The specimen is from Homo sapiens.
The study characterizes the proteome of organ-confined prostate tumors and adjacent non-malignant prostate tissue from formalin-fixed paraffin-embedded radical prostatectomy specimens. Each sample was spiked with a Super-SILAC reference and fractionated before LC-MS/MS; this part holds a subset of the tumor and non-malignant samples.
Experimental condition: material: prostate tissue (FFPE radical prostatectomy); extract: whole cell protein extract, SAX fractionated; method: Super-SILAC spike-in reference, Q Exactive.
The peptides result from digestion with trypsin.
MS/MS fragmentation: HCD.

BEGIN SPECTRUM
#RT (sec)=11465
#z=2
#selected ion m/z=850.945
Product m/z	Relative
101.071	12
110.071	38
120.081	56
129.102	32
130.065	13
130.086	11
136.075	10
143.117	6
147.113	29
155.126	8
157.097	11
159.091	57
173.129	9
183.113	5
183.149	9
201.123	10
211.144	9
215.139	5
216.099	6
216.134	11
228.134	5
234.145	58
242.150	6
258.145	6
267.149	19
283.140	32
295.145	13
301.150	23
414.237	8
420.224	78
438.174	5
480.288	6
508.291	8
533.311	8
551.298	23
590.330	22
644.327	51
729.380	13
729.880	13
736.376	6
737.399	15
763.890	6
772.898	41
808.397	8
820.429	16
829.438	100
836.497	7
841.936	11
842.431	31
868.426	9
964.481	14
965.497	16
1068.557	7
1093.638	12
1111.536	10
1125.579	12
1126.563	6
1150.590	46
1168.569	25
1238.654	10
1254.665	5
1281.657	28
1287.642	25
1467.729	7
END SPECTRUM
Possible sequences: {"[Carbamyl]-LSGLHGQDLFGIWSK": "99%"}
Molecular formula: C78H117N21O22 | Backbone bonds with an ion: 12 of 14 | From protein: Prostatic acid phosphatase (ACP3, P15309) | Residues: 194-208 | Stretches of unproven order: G6-Q7, D8-L9
Ions assigned: 147.113 is y1 +K; 234.145 is y2 +S; 420.224 is y3 +W; 533.311 is y4 +I; 590.330 is y5 +G; 737.399 is y6 +F; 965.497 is y8 +DL; 1150.590 is y10 +GQ; 1287.642 is y11 +H; 644.327 is y11^2; 729.380 is y13^2 +GL; 772.898 is y14^2 +S; 157.097 is b1 +[Carbamyl]-L; 301.150 is b3 +SG; 414.237 is b4 +L; 551.298 is b5 +H; 736.376 is b7 +GQ; 964.481 is b9 +DL; 1111.536 is b10 +F; 1168.569 is b11 +G; 1281.657 is b12 +I; 1467.729 is b13 +W; 130.086 is y1-NH3; 763.890 is y14-H2O^2; 283.140 is b3-H2O; 129.102 is a1; 216.134 is a2; 841.936 is parent-H2O^2; 842.431 is parent-NH3^2; 258.145 is int(SGL); 438.174 is int(HGQD); 101.071 is immonium Q; 110.071 is immonium H; 120.081 is immonium F; 159.091 is immonium W; 729.880 is y13^2 M+1